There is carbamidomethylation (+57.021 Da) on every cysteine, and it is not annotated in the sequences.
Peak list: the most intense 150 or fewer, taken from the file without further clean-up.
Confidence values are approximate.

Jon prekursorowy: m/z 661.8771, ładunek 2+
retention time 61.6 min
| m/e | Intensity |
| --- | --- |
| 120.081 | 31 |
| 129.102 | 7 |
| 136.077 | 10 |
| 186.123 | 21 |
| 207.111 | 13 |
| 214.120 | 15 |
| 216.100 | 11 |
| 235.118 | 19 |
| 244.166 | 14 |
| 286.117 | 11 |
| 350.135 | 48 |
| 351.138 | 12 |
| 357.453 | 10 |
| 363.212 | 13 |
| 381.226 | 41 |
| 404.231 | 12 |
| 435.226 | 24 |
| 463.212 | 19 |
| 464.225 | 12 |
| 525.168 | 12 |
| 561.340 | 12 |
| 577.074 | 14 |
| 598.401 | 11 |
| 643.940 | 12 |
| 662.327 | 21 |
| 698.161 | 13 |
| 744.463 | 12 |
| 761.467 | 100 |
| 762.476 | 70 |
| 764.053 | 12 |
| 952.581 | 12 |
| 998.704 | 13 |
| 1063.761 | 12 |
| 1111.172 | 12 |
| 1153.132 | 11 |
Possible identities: {"FSDLVPIGLPHK": "fairly confident, 90%"}
Molecular formula: C63H99N15O16
Calculated mass: 1321.7394 Da
Precursor mass error: +0.2 ppm
Matched intensity: 57%
Taxon: Mus musculus
Precursor neutral mass: 1321.740 Da
Peak annotations: y7 at 761.467, y7 M+1 at 762.476, b3 at 350.135, y3 at 381.226, Imm-F at 120.081, a4 at 435.226, b4 at 463.212, int(PH) at 235.118, a2 at 207.111, y3-H2O at 363.212, b3 M+1 at 351.138, y1-H2O at 129.102

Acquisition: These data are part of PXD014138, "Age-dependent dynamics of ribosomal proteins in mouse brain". The sample is from Mus musculus. Proteolysis: trypsin. For these measurements the instrument was Orbitrap Fusion.